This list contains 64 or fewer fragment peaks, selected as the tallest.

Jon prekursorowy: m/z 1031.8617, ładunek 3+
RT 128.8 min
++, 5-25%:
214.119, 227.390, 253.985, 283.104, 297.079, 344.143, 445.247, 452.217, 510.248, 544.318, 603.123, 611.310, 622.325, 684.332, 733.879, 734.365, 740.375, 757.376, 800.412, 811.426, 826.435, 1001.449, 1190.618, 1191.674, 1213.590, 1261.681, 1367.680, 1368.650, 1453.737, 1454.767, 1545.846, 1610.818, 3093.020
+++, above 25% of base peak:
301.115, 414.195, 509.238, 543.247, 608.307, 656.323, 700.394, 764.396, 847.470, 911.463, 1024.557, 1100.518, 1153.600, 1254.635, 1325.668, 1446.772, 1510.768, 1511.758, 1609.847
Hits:
1. DGQIELTDEVIATVVGGAATEIFGVVGM[Oxidation]ASK (99%)
Elemental formula: C134H221N33O48S | Calculated mass: 3092.5587 Da | Explained intensity: 69% | From protein: Alkaline-shock protein (SPD_0402, A0A0H2ZN02) | Protein positions: 9-39 | Order not shown by the fragments: D1-Q3, D8-E9, A12-V14, G17-A18, G24-V25, M28-K31
Fragment matches: 214.119 [internal-VGG], 283.104 [b3-H2O], 301.115 [b3], 344.143 [internal-DEV], 414.195 [b4], 452.217 [y4], 509.238 [y5], 543.247 [b5], 608.307 [y6], 656.323 [b6], 700.394 [y8-CH4SO], 757.376 [b7], 764.396 [y8], 847.470 [y9-CH4SO], 911.463 [y9], 1001.449 [b9], 1024.557 [y10], 1100.518 [b10], 1153.600 [y11], 1213.590 [b11], 1254.635 [y12], 1261.681 [y13-CH4SO], 1325.668 [y13], 1367.680 [b13-H2O], 1368.650 [b13-NH3], 1453.737 [y15], 1510.768 [y16], 1609.847 [y17]

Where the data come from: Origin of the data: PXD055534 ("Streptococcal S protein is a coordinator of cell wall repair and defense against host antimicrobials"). The sample material stems from Streptococcus pneumoniae D39. Proteolysis: trypsin. MS/MS acquired on Orbitrap Exploris 480.